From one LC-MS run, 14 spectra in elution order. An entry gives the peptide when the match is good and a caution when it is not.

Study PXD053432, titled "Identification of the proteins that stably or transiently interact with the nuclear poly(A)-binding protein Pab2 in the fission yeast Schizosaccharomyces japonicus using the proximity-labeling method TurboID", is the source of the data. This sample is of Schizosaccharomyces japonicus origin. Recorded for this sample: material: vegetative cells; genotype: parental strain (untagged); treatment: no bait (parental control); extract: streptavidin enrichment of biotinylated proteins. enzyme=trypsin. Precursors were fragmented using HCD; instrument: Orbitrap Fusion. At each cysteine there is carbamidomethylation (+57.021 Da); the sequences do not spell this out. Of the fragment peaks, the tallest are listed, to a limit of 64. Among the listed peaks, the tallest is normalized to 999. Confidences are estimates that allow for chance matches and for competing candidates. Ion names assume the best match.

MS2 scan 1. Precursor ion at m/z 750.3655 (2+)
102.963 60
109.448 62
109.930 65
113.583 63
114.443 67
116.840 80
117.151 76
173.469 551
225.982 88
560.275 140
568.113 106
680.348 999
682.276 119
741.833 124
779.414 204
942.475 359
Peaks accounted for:
  680.348 y6
  779.414 y7
  942.475 y8
Best candidate: GASDGGLYVPHSPSR
Match confidence: possible, 60%
Also possible: something unlisted, possible, 40%
Precursor neutral mass: 1498.716 Da

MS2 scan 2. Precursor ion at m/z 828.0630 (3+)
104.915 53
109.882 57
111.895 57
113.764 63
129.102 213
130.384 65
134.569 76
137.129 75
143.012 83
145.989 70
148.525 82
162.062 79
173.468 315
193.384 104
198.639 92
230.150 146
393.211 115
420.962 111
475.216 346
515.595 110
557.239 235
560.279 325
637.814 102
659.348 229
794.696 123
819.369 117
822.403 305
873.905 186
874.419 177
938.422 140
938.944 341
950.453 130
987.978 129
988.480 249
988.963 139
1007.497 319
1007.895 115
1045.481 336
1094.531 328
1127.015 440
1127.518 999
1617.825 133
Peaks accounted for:
  129.102 y1-H2O
  230.150 b2
  393.211 b3
  822.403 precursor-NH3+++
  873.905 y15++
  938.422 y16++
  950.453 b8
  987.978 y17++
  988.480 y17++ M+1
  1045.481 y18++
  1127.015 y19++
  1127.518 y19++ M+1
Best candidate: TKYDVEVDEESPRPGQQTFEK
Match confidence: probable, 90%
Also possible: -
Formula: C107H164N28O40
Theoretical neutral mass: 2481.1660 Da
Source protein: Phosphotransferase (hxk1, B6K6J9)
Taxon: Schizosaccharomyces japonicus
Precursor neutral mass: 2481.167 Da

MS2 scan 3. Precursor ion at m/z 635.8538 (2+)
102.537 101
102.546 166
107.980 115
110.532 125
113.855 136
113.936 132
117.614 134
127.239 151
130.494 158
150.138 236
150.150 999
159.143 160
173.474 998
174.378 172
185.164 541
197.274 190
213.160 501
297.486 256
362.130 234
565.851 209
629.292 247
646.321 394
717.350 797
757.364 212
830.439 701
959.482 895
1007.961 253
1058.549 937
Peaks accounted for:
  185.164 a2
  213.160 b2
  629.292 y5-NH3
  646.321 y5
  717.350 y6
  830.439 y7
  959.482 y8
  1058.549 y9
Best candidate: VLVELAQQQDK
Match confidence: confident, 99%
Also possible: -
Formula: C55H95N15O19
Theoretical neutral mass: 1269.6929 Da
Source protein: T-complex protein 1 subunit alpha (cct1, B6JW40)
Taxon: Schizosaccharomyces japonicus
Precursor neutral mass: 1269.693 Da

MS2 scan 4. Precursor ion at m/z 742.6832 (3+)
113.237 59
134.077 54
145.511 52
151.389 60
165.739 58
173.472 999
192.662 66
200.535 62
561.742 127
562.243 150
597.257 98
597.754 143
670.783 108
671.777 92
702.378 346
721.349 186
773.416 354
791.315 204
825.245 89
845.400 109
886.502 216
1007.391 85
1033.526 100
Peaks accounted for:
  561.742 b10++
  562.243 b10++ M+1
  597.257 b11++
  597.754 b11++ M+1
  670.783 b12++
  702.378 y7
  721.349 precursor-CH4SO+++
  773.416 y8
  791.315 b7
  886.502 y9
  1033.526 y10
Best candidate: TDRDESSPYAAM[Oxidation]LAAQDVAAK
Match confidence: probable, 90%
Also possible: -
Formula: C92H148N26O36S
Theoretical neutral mass: 2225.0270 Da
Precursor neutral mass: 2225.028 Da

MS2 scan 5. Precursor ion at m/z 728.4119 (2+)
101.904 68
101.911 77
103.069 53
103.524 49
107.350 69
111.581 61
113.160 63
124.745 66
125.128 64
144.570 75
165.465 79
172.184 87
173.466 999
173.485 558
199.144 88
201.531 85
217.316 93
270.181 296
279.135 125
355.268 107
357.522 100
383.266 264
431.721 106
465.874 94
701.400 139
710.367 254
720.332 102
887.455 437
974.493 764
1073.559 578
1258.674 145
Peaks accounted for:
  199.144 b2
  270.181 b3
  355.268 a4
  383.266 b4
  701.400 y7
  887.455 y9
  974.493 y10
  1073.559 y11
Best candidate: VVAIVSGELNNAAAK
Match confidence: probable, 90%
Also possible: -
Formula: C63H110N18O21
Theoretical neutral mass: 1454.8093 Da
Source protein: Serine--tRNA ligase, cytoplasmic (srs1, B6K7P5)
Taxon: Schizosaccharomyces japonicus
Precursor neutral mass: 1454.809 Da

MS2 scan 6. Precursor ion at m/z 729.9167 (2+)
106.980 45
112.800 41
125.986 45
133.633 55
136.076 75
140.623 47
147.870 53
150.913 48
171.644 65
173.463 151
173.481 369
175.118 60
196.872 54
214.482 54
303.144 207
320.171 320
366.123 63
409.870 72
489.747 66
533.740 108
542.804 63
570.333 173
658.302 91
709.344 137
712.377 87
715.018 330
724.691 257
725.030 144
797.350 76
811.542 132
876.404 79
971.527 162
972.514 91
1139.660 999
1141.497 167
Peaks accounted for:
  136.076 immonium Y
  175.118 y1
  303.144 b2-NH3
  320.171 b2
  542.804 b9++
  570.333 y10++
  811.542 y7
  971.527 b8
  1139.660 y10
Best candidate: YRPACPIILVTR
Match confidence: probable, 90%
Also possible: -
Formula: C66H111N19O16S
Theoretical neutral mass: 1457.8177 Da
Source protein: Pyruvate kinase (pyk1, B6K173)
Taxon: Schizosaccharomyces japonicus
Precursor neutral mass: 1457.819 Da

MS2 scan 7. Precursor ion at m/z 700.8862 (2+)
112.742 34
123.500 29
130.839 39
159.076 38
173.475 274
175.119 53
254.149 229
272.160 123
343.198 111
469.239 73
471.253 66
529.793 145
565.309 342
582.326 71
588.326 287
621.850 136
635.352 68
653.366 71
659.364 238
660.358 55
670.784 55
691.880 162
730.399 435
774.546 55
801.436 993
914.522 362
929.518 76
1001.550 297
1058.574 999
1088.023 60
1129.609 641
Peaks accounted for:
  159.076 b2
  175.119 y1
  254.149 b3-H2O
  272.160 b3
  343.198 b4
  469.239 b6-H2O
  529.793 y10++
  565.309 y11++
  582.326 b7-H2O
  588.326 y4
  621.850 y12++
  653.366 b8-H2O
  659.364 y5
  691.880 precursor-H2O++
  730.399 y6
  801.436 y7
  914.522 y8
  1001.550 y9
  1058.574 y10
  1129.609 y11
Best candidate: ASIAGSIAAAHYIR
Match confidence: confident, 99%
Also possible: -
Formula: C62H101N19O18
Theoretical neutral mass: 1399.7572 Da
Source protein: Fructose-bisphosphate aldolase (SJAG_01310, B6K0B6)
Taxon: Schizosaccharomyces japonicus
Precursor neutral mass: 1399.758 Da

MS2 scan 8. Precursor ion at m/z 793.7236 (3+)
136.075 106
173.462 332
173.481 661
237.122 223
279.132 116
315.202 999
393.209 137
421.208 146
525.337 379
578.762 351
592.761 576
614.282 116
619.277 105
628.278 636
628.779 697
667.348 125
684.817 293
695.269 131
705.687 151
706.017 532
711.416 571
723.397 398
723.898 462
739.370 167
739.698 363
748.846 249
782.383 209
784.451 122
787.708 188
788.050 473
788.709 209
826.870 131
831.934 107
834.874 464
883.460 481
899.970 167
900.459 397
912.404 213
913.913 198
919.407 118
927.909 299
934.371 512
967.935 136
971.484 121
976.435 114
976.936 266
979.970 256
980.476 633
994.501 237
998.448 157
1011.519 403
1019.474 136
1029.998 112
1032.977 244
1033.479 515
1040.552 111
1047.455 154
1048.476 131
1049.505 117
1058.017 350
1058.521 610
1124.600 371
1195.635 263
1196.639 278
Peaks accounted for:
  136.075 immonium Y
  237.122 a2
  315.202 y3
  393.209 a4
  421.208 b4
  525.337 y5
  592.761 b10++
  619.277 b11-H2O++
  628.278 b11++
  628.779 b11++ M+1
  684.817 b12++
  705.687 y19+++
  711.416 y6
  723.397 y13++
  723.898 y13++ M+1
  739.370 y20+++
  739.698 y20+++ M+1
  748.846 b13++
  787.708 precursor-H2O+++
  788.050 precursor-NH3+++
  834.874 b15++
  883.460 y8
  899.970 y16++
  919.407 b16-NH3++
  927.909 b16++
  934.371 b8
  967.935 b17-NH3++
  976.435 b17++
  979.970 y17++
  994.501 y9-NH3
  1011.519 y9
  1032.977 b18++
  1033.479 b18++ M+1
  1047.455 b9
  1049.505 y19-NH3++
  1058.017 y19++
  1058.521 y19++ M+1
  1124.600 y10
  1195.635 y11
  1196.639 y11 M+1
Best candidate: YTGVCHTDLHALQGDWPLPAK
Match confidence: confident, 99%
Also possible: -
Formula: C107H159N29O31S
Theoretical neutral mass: 2378.1478 Da
Source protein: alcohol dehydrogenase (SJAG_01414, B6K422)
Taxon: Schizosaccharomyces japonicus
Precursor neutral mass: 2378.149 Da

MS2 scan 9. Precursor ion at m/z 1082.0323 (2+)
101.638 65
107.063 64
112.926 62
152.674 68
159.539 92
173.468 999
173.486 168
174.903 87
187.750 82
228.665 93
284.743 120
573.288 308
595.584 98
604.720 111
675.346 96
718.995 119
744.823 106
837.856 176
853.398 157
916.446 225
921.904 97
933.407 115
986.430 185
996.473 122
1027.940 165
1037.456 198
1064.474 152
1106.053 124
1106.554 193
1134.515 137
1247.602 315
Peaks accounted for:
  573.288 y5
  916.446 b9
  996.473 b10-NH3
  1247.602 b12
Best candidate: SVLGNPANYPYATIEPEEAK
Match confidence: possible, 60%
Also possible: something unlisted, possible, 40%
Precursor neutral mass: 2162.050 Da

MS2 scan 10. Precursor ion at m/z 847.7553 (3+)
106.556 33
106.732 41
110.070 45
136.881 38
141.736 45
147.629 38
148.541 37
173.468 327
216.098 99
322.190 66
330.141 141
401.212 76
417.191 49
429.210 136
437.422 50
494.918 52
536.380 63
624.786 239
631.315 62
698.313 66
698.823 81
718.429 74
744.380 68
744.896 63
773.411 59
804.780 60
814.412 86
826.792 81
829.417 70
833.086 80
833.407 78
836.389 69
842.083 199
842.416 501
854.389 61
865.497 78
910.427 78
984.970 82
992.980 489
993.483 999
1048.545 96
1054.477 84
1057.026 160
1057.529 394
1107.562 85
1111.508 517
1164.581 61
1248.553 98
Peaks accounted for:
  110.070 immonium H
  216.098 b2
  322.190 y2
  330.141 b3
  401.212 a4
  429.210 b4
  624.786 y12++
  698.313 y13++
  836.389 y7-NH3
  842.083 precursor-NH3+++
  842.416 precursor-NH3+++ M+1
  910.427 y8
  992.980 y18++
  993.483 y18++ M+1
  1054.477 y10
  1057.026 y19++
  1057.529 y19++ M+1
  1111.508 y11
  1248.553 y12
Best candidate: TNNVKPVFFVFHGGSGSSVEEFR
Match confidence: probable, 90%
Also possible: -
Formula: C116H169N31O34
Theoretical neutral mass: 2540.2448 Da
Precursor neutral mass: 2540.244 Da

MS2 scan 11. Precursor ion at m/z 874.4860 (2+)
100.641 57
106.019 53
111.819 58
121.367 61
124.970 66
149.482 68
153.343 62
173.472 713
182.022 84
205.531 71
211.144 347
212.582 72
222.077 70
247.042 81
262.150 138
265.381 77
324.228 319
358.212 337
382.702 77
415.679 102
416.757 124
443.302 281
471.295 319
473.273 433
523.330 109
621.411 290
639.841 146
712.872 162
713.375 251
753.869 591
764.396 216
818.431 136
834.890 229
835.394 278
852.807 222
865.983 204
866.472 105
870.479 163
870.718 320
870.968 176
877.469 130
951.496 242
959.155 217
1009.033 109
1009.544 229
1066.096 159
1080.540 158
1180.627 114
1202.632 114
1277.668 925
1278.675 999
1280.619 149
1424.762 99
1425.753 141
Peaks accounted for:
  211.144 b2
  324.228 b3
  358.212 y3-H2O
  443.302 a4
  471.295 b4
  473.273 y4
  712.872 y13++
  713.375 y13++ M+1
  764.396 y7
  865.983 precursor-NH3++
  877.469 y8
  1180.627 y11
  1277.668 y12
  1278.675 y12 M+1
  1424.762 y13
  1425.753 y13 M+1
Best candidate: LPLFPTTTIGSFPQTK
Match confidence: probable, 90%
Also possible: -
Formula: C83H130N18O23
Theoretical neutral mass: 1746.9556 Da
Source protein: 5-methyltetrahydropteroyltriglutamate--homocysteine S-methyltransferase (met26, B6K226)
Taxon: Schizosaccharomyces japonicus
Precursor neutral mass: 1746.957 Da

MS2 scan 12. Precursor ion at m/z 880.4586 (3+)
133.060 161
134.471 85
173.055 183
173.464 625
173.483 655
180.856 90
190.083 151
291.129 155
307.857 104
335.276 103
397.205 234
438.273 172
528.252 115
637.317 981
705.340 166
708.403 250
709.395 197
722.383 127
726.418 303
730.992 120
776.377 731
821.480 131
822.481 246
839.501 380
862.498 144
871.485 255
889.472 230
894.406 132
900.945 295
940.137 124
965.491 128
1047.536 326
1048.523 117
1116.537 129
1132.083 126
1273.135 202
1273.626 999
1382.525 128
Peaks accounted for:
  438.273 b5-H2O
  528.252 int(PIGEM)
  637.317 y12++
  705.340 y6
  708.403 b8-H2O
  709.395 b8-NH3
  726.418 b8
  776.377 y7
  821.480 b9-H2O
  822.481 b9-NH3
  839.501 b9
  889.472 y8
  900.945 y17++
  1047.536 y10
  1273.626 y12
Best candidate: AALTVGNVLPIGEMPEGTIASNVEEK
Match confidence: probable, 90%
Also possible: -
Formula: C114H191N29O40S
Theoretical neutral mass: 2638.3524 Da
Precursor neutral mass: 2638.354 Da

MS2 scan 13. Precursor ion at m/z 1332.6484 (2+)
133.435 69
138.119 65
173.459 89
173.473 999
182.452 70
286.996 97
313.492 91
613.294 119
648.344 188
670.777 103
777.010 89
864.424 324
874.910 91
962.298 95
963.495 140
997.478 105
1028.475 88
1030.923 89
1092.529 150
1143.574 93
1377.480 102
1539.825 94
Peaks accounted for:
  613.294 b5
  648.344 y6
  864.424 y8
  963.495 y9
  997.478 b9
  1092.529 y10
Best candidate: IENQQGVNNFDSILEVTDGVM[Oxidation]VAR
Match confidence: probable, 90%
Also possible: -
Formula: C112H182N32O41S
Theoretical neutral mass: 2663.2861 Da
Source protein: Pyruvate kinase (pyk1, B6K173)
Taxon: Schizosaccharomyces japonicus
Precursor neutral mass: 2663.282 Da

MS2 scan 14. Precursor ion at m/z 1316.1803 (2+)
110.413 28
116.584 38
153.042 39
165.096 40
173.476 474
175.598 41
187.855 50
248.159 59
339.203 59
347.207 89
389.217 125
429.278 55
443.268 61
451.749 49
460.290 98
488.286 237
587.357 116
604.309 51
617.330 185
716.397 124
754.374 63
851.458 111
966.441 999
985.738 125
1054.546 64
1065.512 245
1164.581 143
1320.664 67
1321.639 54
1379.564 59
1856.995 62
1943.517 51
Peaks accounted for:
  248.159 y2
  339.203 int(PIQ)
  389.217 int(AGFL)
  460.290 a5
  488.286 b5
  587.357 b6
  716.397 b7
  966.441 y8
  1065.512 y9
  1164.581 y10
  1320.664 y12
Best candidate: VAGFLVEPIQGEAGVVVPDDDYLTK
Match confidence: probable, 90%
Also possible: -
Formula: C120H187N27O39
Theoretical neutral mass: 2630.3479 Da
Source protein: Ornithine aminotransferase (car2, B6JVS7)
Taxon: Schizosaccharomyces japonicus
Precursor neutral mass: 2630.346 Da